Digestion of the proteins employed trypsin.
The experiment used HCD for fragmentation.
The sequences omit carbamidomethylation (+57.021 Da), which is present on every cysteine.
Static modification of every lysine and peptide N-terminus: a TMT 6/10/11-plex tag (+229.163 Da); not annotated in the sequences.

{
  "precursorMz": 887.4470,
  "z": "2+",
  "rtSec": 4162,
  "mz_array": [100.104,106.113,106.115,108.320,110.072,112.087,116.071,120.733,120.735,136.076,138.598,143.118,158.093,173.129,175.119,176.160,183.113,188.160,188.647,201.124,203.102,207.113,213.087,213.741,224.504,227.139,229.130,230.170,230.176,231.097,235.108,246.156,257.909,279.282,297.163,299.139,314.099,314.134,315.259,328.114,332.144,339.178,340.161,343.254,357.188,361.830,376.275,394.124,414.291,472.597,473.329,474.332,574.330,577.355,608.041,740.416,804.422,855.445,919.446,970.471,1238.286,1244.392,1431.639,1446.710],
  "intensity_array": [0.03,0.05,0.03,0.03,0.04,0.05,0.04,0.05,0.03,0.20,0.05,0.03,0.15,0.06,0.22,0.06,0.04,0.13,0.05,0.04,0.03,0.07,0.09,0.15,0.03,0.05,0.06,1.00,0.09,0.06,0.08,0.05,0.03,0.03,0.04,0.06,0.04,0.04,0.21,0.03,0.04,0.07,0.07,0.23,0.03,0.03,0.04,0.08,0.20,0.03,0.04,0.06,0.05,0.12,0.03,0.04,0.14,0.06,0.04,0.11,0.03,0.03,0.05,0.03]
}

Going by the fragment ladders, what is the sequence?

The neutral mass calculated from the precursor m/z 887.4470 and charge 2+ is 1772.879 Da.

y ladder as read from the C-terminus, with water plus a proton (19.018) as the base:
y1 175.119: +156.101 = R
y2 246.156: +71.037 = A
y 574.330: +328.174 = unidentified residues
y 804.422: +230.092 = a gap (could be E + T, or M + V, in either order)
y 919.446: +115.024 = D
y 1431.639: +512.193 = unidentified residues
What is left from the last y ion to MH+: 342.25 = L/I with the terminal +229.16

The b ions, taken from the N-terminus, build up from a proton (1.007):
b1 343.254: +342.247 = L/I with the terminal +229.16
b2 414.291: +71.037 = A
b3 577.355: +163.064 = Y
b4 740.416: +163.061 = Y
b5 855.445: +115.029 = D
b6 970.471: +115.026 = D

Sequence with mass gaps: LAYYDD{230.092}{328.174}AR. Any L could be I.

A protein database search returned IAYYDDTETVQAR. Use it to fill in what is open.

Gap 230.092 -> TE (230.090)
Gap 328.174 -> TVQ (328.175)
Calculated mass 1772.878 Da; observed 1772.879 Da.

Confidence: firm
Ions assigned:
175.119,y1 +R
246.156,y2 +A
574.330,y5 +TVQ
804.422,y7 +TE
919.446,y8 +D
1431.639,y12
343.254,b1 +I
414.291,b2 +A
577.355,b3 +Y
740.416,b4 +Y
855.445,b5 +D
970.471,b6 +D
158.093,y1-NH3
229.130,y2-NH3
357.188,y3-NH3
315.259,a1
314.134,int. TET-H2O
332.144,int. TET
394.124,int. YDD
112.087,R-NH3 immonium
136.076,Y immonium
230.170,cleaved tag